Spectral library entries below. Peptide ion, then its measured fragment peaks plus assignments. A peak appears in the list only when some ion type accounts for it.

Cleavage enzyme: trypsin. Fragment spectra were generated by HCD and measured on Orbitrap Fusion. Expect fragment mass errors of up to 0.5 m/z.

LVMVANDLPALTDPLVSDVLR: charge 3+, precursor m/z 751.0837
185.16	27	a2
213.15	23	b2
344.23	14	b3
387.30	16	y3
443.22	9	b4
449.91	56	y8(2+)
502.34	13	y4
589.37	41	y5
590.34	17	y5 isotope
688.47	45	y6
698.58	14	y13(2+)
726.35	9	b7-NH3 or b14(2+)
743.51	18	b7
801.55	21	y7
802.45	8	y7 isotope
856.59	26	b8
857.56	11	b8 isotope
898.57	100	y8
1013.61	36	y9
1014.58	15	y9 isotope
1024.57	15	b10
1114.62	20	y10
1115.63	17	y10 isotope
ID confidence: very strong, 99%

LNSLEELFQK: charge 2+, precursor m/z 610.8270
120.16	17	imm(F)
129.15	21	y1-H2O
147.17	21	y1
200.21	20	a2
211.17	35	b2-NH3
228.18	63	b2
257.15	11	y2-H2O
258.19	19	y2-NH3
275.24	21	y2
297.21	31	b3-H2O
315.17	31	b3
422.31	44	y3
423.35	11	y3 isotope
535.39	31	y4
646.39	12	y5-H2O
664.44	40	y5
665.43	16	y5 isotope
669.36	9	b6-NH3
775.45	14	y6-H2O
793.48	94	y6
794.45	38	y6 isotope
906.53	35	y7
907.51	21	y7 isotope
975.59	9	y8-H2O
993.60	100	y8
994.59	59	y8 isotope
1090.63	11	y9-NH3
1107.64	29	y9
1108.65	17	y9 isotope
ID confidence: very strong, 99%

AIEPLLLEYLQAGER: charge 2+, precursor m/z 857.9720
136.11	13	imm(Y)
157.15	38	a2
175.12	11	y1
185.16	34	b2
286.20	14	a3 or y2-H2O
314.23	11	b3
361.20	10	y3
411.27	10	b4
432.27	15	y4
496.39	13	a5
524.34	13	b5
560.31	32	y5
637.45	13	b6
673.43	22	y6
674.38	9	y6 isotope
701.40	30	y12(2+)
836.49	44	y7
837.46	25	y7 isotope
965.53	62	y8
966.52	28	y8 isotope
1078.64	100	y9
1079.61	44	y9 isotope
1191.70	28	y10
1192.67	13	y10 isotope
1401.88	13	y12
1402.94	9	y12 isotope
ID confidence: very strong, 99%

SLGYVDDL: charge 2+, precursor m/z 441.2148
132.11	68	y1
136.14	52	imm(Y)
173.16	100	a2
201.09	48	b2
229.20	7	y2-H2O
247.10	29	y2
258.15	43	b3
362.16	5	y3
393.26	29	a4
421.24	10	b4
520.32	4	b5
ID confidence: very strong, 98%